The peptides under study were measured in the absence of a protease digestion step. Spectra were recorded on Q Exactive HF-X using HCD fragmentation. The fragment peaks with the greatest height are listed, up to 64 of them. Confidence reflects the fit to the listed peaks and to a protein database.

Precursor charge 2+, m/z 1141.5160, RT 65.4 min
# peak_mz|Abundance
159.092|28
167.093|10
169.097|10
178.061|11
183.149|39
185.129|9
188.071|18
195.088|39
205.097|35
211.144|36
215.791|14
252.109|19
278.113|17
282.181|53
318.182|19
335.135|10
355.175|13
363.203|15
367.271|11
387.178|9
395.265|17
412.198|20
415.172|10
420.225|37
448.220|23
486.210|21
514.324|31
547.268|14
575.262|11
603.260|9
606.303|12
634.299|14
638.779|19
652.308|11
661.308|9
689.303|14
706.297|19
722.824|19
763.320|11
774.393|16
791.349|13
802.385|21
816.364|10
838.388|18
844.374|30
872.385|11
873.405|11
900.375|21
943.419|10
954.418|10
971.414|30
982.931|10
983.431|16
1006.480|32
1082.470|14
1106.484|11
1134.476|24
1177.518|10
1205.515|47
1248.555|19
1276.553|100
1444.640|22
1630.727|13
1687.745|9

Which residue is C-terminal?
Tryptophan (W).

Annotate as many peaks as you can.
205.10 y1 | 318.18 y2 | 652.31 y6 | 838.39 y7 | 1006.48 y9 | 195.09 b2 | 252.11 b3 | 415.17 b4 | 486.21 b5 | 706.30 b7 | 763.32 b8 | 900.38 b9 | 971.41 b10 | 1134.48 b11 | 1205.52 b12 | 603.26 b12^2 | 1276.55 b13 | 638.78 b13^2 | 1444.64 b15 | 722.82 b15^2 | 1630.73 b16 | 1687.75 b17 | 844.37 b17^2 | 954.42 b19^2 | 982.93 b20^2 | 167.09 a2 | 387.18 a4 | 872.39 a9 | 943.42 a10 | 1106.48 a11 | 1177.52 a12 | 1248.56 a13 | 169.10 int AP | 278.11 int GYG | 335.14 int GYGG | 355.18 int PAW | 412.20 int PAWG | 575.26 int PAWGY | 159.09 Imm-W | 983.43 b20^2 isotope

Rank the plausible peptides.
GHGYAGYGHAYAAPAWGYGGLW (0.99)